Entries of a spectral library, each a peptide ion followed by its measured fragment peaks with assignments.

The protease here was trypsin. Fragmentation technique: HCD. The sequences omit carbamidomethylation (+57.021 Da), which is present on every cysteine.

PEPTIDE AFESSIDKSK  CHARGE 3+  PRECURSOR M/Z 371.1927
120.081  0.587 = Imm-F
129.054  0.102
129.066  0.038
129.102  0.432 = y1-H2O
130.086  0.118 = y1-NH3
136.075  0.445
141.066  0.048
143.117  0.066
147.065  0.131
147.112  0.218 = y1
159.076  0.047
159.112  0.075
166.086  0.038
169.133  0.042
171.113  0.072
171.149  0.071
173.128  0.129
174.055  0.047
175.119  0.241
183.113  0.038
183.149  0.044
185.164  0.036
187.108  0.037
191.117  0.183 = a2
197.128  0.095
201.123  0.085
215.139  0.040
223.107  0.050
226.118  0.043
234.145  0.059 = y2
240.134  0.036
244.130  0.040
249.123  0.078
254.149  0.190
258.146  0.048
260.196  0.043
268.977  0.102
271.175  0.044
271.677  0.105
272.169  0.065
285.009  0.603
294.019  0.043
303.019  0.202
303.416  0.086
325.690  0.056
345.224  0.050
353.220  0.051
355.069  1.000
362.242  0.040 = y3
373.080  0.145
374.215  0.167
438.226  0.116 = y8-H2O^2
440.237  0.040
477.267  0.086 = y4
482.219  0.042
540.336  0.053
541.345  0.058
542.347  0.116
554.297  0.039
629.285  0.040
650.372  0.113
677.380  0.062 = y6
747.428  0.042
764.413  0.081 = y7
Assignment confidence: 99%

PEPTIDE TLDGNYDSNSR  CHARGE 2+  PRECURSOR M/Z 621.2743
120.081  0.030
129.102  0.120
130.086  0.022
136.076  0.037 = Imm-Y
142.123  0.017
143.118  0.033
147.113  0.041
169.134  0.014
171.077  0.015
173.056  0.015 = internal-DG
175.119  0.061 = y1
187.144  1.000 = a2
200.140  0.015
201.124  0.014 = internal-LD-CO
204.135  0.029
215.139  0.192 = b2
229.119  0.023 = internal-LD
262.150  0.033 = y2
287.099  0.027 = internal-DGN
312.158  0.019 = b3-H2O
316.116  0.017
330.165  0.049 = b3
376.197  0.020 = y3
438.203  0.018
456.208  0.026
463.225  0.197 = y4
464.235  0.016
484.213  0.020
578.252  0.201 = y5
579.264  0.016
588.807  0.054
603.304  0.018
604.288  0.014
612.292  0.018
741.315  0.200 = y6
742.332  0.021
838.347  0.017
854.525  0.015
855.359  0.069 = y7
894.395  0.016
895.376  0.021
912.380  0.351 = y8
1009.399  0.050 = y9-H2O
1010.386  0.074 = y9-NH3
1027.407  0.803 = y9
1038.613  0.017
1140.520  0.016
Assignment confidence: 99%

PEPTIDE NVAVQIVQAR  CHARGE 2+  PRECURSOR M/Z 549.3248
126.949  0.040
127.087  0.029
129.102  0.024
141.102  0.067
143.117  0.034 = internal-VA-CO
155.081  0.085
169.097  0.107
171.112  0.020 = internal-VA
175.118  0.066 = y1
186.123  0.720 = a2
189.088  0.017
197.092  0.018 = b2-NH3
214.118  0.452 = b2
226.118  0.019
228.133  0.021 = internal-VQ
246.156  0.052 = y2
254.149  0.059
257.159  0.024 = a3
267.144  0.018 = b3-H2O
268.129  0.057 = b3-NH3
285.155  0.358 = b3
299.171  0.021 = internal-AVQ
303.377  0.055
318.752  0.017
348.711  0.020
374.214  0.058 = y3
384.222  0.059 = b4
440.726  0.058
473.282  0.181 = y4
562.306  0.029
586.365  0.193 = y5
625.294  0.024
626.301  0.066
627.304  0.084
696.406  0.020
697.393  0.033 = y6-NH3
714.425  0.542 = y6
813.492  0.427 = y7
867.493  0.020
884.531  1.000 = y8
993.566  0.052
Assignment confidence: 99%

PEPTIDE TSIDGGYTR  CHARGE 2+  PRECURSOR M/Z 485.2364
120.081  0.033
129.102  0.069
130.086  0.013
131.118  0.040
136.076  0.088 = Imm-Y
143.082  0.082
145.061  0.024
147.113  0.038
157.135  0.011
158.093  0.013 = y1-NH3
161.092  0.310 = a2
171.076  0.046 = b2-H2O
172.072  0.011
173.128  0.124 = internal-SI-CO
175.119  0.072 = y1
183.113  0.012 = internal-SI-H2O
183.149  0.022
189.087  0.291 = b2
197.128  0.011
197.872  0.028
201.123  0.075 = internal-SI
203.104  0.011
211.146  0.013
212.140  0.026
225.123  0.013
229.118  0.057 = internal-ID
235.145  0.012
240.135  0.011
242.149  0.044
244.165  0.065
259.141  0.032 = y2-NH3
276.165  0.024 = y2
283.102  0.011
284.160  0.089 = b3-H2O
300.132  0.011
316.151  0.030 = internal-SID
328.188  0.021
382.188  0.010 = y7-H2O^2
419.207  0.012
427.256  0.012
439.230  0.027 = y3
454.218  0.025
476.235  0.010 = p-H2O^2
496.255  0.052 = y4
536.248  0.012 = y5-NH3
553.273  0.685 = y5
627.358  0.013
650.293  0.056 = y6-H2O
651.277  0.013 = y6-NH3
668.300  1.000 = y6
670.413  0.048
727.373  0.048
755.417  0.013
756.328  0.012
763.373  0.021 = y7-H2O
781.384  0.452 = y7
850.399  0.024 = y8-H2O
868.418  0.128 = y8
869.410  0.047
Assignment confidence: 99%

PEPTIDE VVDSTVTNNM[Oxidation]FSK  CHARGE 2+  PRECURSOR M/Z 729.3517
127.192  0.026
129.103  0.022 = y1-H2O
142.159  0.020
147.113  0.034 = y1
171.149  1.000 = a2
175.120  0.031
199.144  0.487 = b2
203.067  0.026 = internal-DS
215.103  0.021 = internal-VD
216.097  0.020 = internal-TN
234.145  0.067 = y2
240.100  0.019
252.136  0.021
268.092  0.018
270.147  0.080
282.181  0.023
284.125  0.019
286.102  0.119
304.117  0.021
314.170  0.278 = b3
367.164  0.073
371.195  0.080
381.214  0.059 = y3
383.143  0.025
385.170  0.178
401.203  0.029 = b4
403.185  0.031 = internal-VDST
456.243  0.018
466.234  0.084
484.241  0.131 = b5-H2O
502.251  0.057 = b5
520.252  0.071 = y9-H2O^2
528.251  0.060 = y4
569.284  0.077
578.297  0.018 = y5-CH4SO
583.315  0.026 = b6-H2O
597.274  0.030
642.293  0.100 = y5
692.344  0.074
756.334  0.161 = y6
793.384  0.248 = y7-CH4SO
839.374  0.030 = y7-H2O
840.363  0.028 = y7-NH3
857.382  0.577 = y7
892.442  0.149
956.447  0.317 = y8
993.505  0.093 = y9-CH4SO
1057.498  0.156 = y9
1080.542  0.073
1108.509  0.027
1144.525  0.160 = y10
1145.546  0.054
1178.538  0.057
1195.557  0.295 = y11-CH4SO
1223.543  0.029
1241.566  0.025
1242.550  0.074
1259.555  0.516 = y11
Assignment confidence: 99%

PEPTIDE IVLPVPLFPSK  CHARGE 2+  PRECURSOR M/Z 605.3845
120.081  0.082 = Imm-F
126.936  0.011
129.102  0.079 = y1-H2O
136.076  0.074
147.112  0.032 = y1
169.133  0.233 = internal-PV-CO
173.128  0.012
174.054  0.010
175.119  0.015
183.149  0.078 = internal-LP-CO
185.165  0.646 = a2
197.128  0.190 = internal-PV
199.179  0.022
201.124  0.015
211.144  0.164 = internal-LP
213.159  1.000 = b2
245.128  0.013 = internal-FP
281.221  0.032
300.154  0.010
310.212  0.075 = internal-VLP
313.186  0.024 = y3-H2O
326.243  0.075 = b3
330.214  0.012
331.197  0.276 = y3
344.195  0.011
344.705  0.135 = y6^2
358.212  0.132 = internal-PLF
407.262  0.047 = internal-LPVP
442.765  0.091 = y8^2
455.265  0.014 = internal-PLFP
478.266  0.124 = y4
499.307  0.088 = y9^2
526.339  0.061
554.334  0.170 = internal-PVPLF
591.346  0.012 = y5
639.423  0.013
667.420  0.050
670.399  0.014
688.402  0.913 = y6
787.471  0.089 = y7
824.439  0.010
824.931  0.011
836.411  0.027
884.523  0.682 = y8
885.345  0.011
997.607  0.231 = y9
1078.546  0.011
1080.535  0.026
1096.675  0.014 = y10
Assignment confidence: 99%